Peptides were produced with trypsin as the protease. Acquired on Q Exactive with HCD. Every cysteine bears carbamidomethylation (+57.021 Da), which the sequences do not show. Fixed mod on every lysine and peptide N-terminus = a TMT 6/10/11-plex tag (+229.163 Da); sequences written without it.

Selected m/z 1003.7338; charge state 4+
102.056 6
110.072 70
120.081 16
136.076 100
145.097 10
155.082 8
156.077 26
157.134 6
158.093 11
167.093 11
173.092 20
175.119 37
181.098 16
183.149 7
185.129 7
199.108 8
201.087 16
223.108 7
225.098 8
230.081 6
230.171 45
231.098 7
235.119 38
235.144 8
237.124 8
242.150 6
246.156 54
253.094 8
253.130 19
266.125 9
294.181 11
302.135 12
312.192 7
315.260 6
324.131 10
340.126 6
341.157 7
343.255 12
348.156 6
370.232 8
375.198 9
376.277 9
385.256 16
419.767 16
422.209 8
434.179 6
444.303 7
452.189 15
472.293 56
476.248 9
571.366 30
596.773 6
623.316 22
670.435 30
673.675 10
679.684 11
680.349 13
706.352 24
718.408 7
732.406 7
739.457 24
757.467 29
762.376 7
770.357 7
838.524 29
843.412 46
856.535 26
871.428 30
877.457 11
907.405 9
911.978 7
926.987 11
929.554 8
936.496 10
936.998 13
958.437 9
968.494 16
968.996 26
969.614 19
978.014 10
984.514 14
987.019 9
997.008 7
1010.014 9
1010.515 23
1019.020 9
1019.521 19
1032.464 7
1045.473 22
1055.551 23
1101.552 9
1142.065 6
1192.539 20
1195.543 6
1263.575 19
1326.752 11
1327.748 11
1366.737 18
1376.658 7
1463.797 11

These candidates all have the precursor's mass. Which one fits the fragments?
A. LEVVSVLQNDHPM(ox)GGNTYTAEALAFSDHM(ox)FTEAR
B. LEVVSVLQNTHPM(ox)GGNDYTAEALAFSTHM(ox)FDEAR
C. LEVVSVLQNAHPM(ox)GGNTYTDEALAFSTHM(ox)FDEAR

Best fit: A
b and y ions matched: 19 for A, 11 for B and 11 for C.

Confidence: 0.99
Ions assigned: immonium Y at 136.076, immonium H at 110.072, b2+ at 472.293, y2+ at 246.156, y7-CH4SO+ at 843.412, cleaved tag at 230.171, internal HP at 235.119, y1+ at 175.119, b4+ at 670.435, b3+ at 571.366, b5+ at 757.467, b6-H2O+ at 838.524, b6+ at 856.535, b16++ isotope at 968.996, b5-H2O+ at 739.457, y6-CH4SO+ at 706.352, b17-NH3++ at 1010.515, y9-CH4SO+ at 1045.473, y5+ at 623.316, y10-CH4SO+ at 1192.539, internal TA at 173.092, b17++ isotope at 1019.521, b7+ at 969.614, y11-CH4SO+ at 1263.575, internal AE at 201.087, immonium F at 120.081, b16++ at 968.494, b1+ at 343.255, internal TAE at 302.135, b11+ at 1463.797, b10+ isotope at 1327.748, b10+ at 1326.752, y1-NH3+ at 158.093, internal TA-CO at 145.097, b17++ at 1019.020, y4+ at 476.248, y7+ at 907.405, y8-CH4SO+ at 958.437, b17-H2O++ at 1010.014, y3+ at 375.198, internal DH at 253.094, internal DH-CO at 225.098, internal TA-H2O at 155.082, y12-CH4SO+ at 1376.658, y6+ at 770.357, internal TE at 231.098, b11++ at 732.406, internal AL at 185.129, a2+ at 444.303, b19-H2O++ at 1142.065, a1+ at 315.260, immonium E at 102.056, internal LQ at 242.150, internal AL-CO at 157.134, internal SDH at 340.126